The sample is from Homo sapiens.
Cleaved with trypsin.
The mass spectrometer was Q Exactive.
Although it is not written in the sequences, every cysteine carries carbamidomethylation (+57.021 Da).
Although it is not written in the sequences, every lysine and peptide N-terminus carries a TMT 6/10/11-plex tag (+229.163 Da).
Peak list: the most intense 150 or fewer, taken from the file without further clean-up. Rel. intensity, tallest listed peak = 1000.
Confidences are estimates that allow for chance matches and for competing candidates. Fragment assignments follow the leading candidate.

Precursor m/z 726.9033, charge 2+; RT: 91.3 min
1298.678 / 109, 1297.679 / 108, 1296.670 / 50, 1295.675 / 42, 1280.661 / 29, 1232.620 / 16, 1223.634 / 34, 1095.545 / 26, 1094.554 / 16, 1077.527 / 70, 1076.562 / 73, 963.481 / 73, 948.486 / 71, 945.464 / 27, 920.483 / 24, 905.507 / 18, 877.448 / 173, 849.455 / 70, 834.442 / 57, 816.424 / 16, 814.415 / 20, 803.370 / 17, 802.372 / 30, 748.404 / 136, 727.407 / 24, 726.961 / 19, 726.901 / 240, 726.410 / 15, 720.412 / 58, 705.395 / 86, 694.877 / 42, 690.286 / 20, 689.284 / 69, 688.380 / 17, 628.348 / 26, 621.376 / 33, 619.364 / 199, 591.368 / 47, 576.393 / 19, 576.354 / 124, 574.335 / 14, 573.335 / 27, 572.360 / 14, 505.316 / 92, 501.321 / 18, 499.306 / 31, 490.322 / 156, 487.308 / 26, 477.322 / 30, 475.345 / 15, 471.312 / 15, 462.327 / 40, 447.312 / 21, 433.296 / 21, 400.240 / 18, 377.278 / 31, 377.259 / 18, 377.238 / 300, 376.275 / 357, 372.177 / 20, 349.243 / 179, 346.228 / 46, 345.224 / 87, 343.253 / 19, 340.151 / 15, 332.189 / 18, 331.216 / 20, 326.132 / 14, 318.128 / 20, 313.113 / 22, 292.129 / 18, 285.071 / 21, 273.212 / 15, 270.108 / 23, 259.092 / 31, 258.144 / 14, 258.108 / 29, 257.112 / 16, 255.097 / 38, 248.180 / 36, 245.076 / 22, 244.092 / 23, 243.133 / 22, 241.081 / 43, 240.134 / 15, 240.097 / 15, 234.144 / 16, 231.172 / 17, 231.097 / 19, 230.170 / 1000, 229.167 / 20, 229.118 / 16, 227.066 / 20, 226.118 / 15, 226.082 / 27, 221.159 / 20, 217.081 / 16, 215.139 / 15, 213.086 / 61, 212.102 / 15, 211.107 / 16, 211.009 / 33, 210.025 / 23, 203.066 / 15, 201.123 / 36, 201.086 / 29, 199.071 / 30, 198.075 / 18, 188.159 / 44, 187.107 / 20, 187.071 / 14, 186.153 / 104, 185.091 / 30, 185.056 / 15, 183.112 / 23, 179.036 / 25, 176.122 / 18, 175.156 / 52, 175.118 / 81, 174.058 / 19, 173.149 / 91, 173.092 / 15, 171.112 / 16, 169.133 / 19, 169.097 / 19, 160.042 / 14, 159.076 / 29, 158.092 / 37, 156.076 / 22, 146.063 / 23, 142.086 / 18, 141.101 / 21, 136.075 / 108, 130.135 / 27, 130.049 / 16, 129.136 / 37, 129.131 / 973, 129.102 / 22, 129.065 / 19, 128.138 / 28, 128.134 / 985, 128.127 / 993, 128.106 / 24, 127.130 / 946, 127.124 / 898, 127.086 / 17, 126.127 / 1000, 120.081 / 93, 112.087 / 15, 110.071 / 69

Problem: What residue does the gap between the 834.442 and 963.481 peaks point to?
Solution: The peaks are 129.039 apart, matching glutamine (Q) with deamidation with residue mass 129.043.

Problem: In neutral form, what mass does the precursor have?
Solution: 1451.792 Da, the result of (m/z minus 1.00728) times 2.

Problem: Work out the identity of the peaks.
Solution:
y1: 376.275
y2: 505.316
y3: 576.354
y4: 705.395
y5: 834.442
y6: 963.481
y7: 1076.562
b1: 377.238
b2: 490.322
b3: 619.364
b4: 748.404
b5: 877.448
b6: 948.486
b7: 1077.527
y2-H2O: 487.308
y5-H2O: 816.424
y6-H2O: 945.464
a1: 349.243
a2: 462.327
a3: 591.368
a4: 720.412
a5: 849.455
p^2: 726.901
internal LQ(+0.98)E: 372.177
immonium F: 120.081
intact tag: 230.170
reporter: 126.127
reporter: 127.124
reporter: 127.130
reporter: 128.127
reporter: 128.134
reporter: 128.138
reporter: 129.131
reporter: 129.136
reporter: 130.135
intact tag M+1: 231.172
y1 M+1: 377.278
p^2 M+1: 727.407

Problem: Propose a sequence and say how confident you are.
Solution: FLQ(+0.98)EEAEK
Est. probability: 0.99

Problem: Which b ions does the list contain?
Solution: b1, b2, b3, b4, b5, b6 and b7.

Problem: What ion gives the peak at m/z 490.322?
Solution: mz=490.322; ion=b2; description=the first 2 residues (FL), charge 1+

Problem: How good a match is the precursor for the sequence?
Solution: m/z (calc) = 726.9030; error = +0.5 ppm.

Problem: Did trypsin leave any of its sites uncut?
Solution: The peptide contains none.